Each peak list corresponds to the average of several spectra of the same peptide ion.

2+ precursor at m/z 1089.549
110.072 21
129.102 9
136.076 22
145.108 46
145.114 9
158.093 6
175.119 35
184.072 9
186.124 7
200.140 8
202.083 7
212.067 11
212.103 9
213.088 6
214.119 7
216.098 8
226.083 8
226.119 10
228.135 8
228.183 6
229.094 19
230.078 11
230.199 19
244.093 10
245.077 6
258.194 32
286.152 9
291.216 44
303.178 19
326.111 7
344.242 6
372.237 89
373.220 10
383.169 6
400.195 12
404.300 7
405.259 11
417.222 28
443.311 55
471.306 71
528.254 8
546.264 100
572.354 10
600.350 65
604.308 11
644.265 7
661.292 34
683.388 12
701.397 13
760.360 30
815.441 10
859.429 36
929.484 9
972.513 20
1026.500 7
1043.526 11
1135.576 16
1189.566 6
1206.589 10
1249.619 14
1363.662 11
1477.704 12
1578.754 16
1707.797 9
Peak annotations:
y(4) 546.264
b(2) 372.237
b(3) 471.306
b(4) 600.350
a(3) 443.311
intact tag 145.108
y(7) 859.429
y(1) 175.119
y(5) 661.292
b(1) 258.194
y(6) 760.360
y(3) 417.222
immonium Y 136.076
y(8) 972.513
internal-NN 229.094
y(2) 303.178
a(1) 230.199
y(9) 1135.576
y(13) 1578.754
y(10) 1249.619
b(5) 701.397
y(12) 1477.704
b(5)-H2O 683.388
y(3)-NH3 400.195
b(8) 1043.526
y(11) 1363.662
internal-EN 244.093
b(6) 815.441
a(4) 572.354
b(9) 1206.589
b(7) 929.484
y(14) 1707.797
y(2)-NH3 286.152
internal-EN-H2O 226.083
y(4)-H2O 528.254
internal-TN 216.098
y(5)-NH3 644.265
b(8)-NH3 1026.500
internal-NV-CO 186.124
internal-NV 214.119
b(9)-NH3 1189.566
y(1)-NH3 158.093
a(2) 344.242
internal-DE 245.077
Likeliest peptide: (+144.10)-LNVETNNNYIVVDENQR
Probability: 99%
Competing matches: none
Chemical formula: C89[13C]3H148N27[15N]O33
Monoisotopic mass: 2177.0835 Da
Matched intensity: 82%
Bonds covered: 16 of 16
Protein match: Glutathione reductase (GR, O15770)
Organism: Plasmodium falciparum
Order not shown by the fragments: none

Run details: Sample: Plasmodium falciparum. Spectra were acquired by HCD fragmentation.